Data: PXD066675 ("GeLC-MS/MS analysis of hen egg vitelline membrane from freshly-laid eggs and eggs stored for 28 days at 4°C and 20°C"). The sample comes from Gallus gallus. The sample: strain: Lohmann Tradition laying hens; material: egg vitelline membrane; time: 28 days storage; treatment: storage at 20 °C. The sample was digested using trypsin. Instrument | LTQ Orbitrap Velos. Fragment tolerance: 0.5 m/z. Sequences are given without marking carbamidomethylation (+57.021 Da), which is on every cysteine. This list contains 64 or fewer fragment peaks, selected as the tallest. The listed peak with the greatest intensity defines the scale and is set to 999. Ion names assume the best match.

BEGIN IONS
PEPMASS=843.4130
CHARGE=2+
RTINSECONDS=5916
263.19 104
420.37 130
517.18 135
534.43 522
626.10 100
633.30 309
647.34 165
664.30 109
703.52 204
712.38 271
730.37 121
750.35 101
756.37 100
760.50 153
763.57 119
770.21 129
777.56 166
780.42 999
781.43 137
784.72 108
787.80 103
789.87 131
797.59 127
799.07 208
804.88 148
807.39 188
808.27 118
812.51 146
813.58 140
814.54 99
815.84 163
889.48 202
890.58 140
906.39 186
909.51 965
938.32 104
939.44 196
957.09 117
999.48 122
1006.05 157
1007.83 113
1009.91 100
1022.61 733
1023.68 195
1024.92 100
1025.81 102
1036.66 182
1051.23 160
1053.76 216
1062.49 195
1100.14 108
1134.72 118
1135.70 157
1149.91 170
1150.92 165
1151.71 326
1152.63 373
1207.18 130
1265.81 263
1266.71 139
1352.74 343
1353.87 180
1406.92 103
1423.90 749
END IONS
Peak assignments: 263.19: b2, 420.37: y3, 534.43: y4, 633.30: y5, 647.34: b6-17, 664.30: b6, 760.50: b7-17, 763.57: y6-17, 777.56: b7, 780.42: y6, 781.43: y6 iso1, 889.48: b8-17, 890.58: b8-17 iso1, 906.39: b8, 909.51: y7, 1022.61: y8, 1023.68: y8 iso1, 1036.66: b9-17, 1053.76: b9, 1134.72: b10-18 or y9-17, 1135.70: b10-17, 1151.71: y9, 1152.63: b10, 1265.81: y10, 1352.74: y11, 1423.90: y12
Ranked matches:
1. YVASNELEFVNSWK, 99%
Explained intensity: 60%
Bonds covered: 10 of 13
Residues whose order the peaks leave open: Y1-V2, S12-K14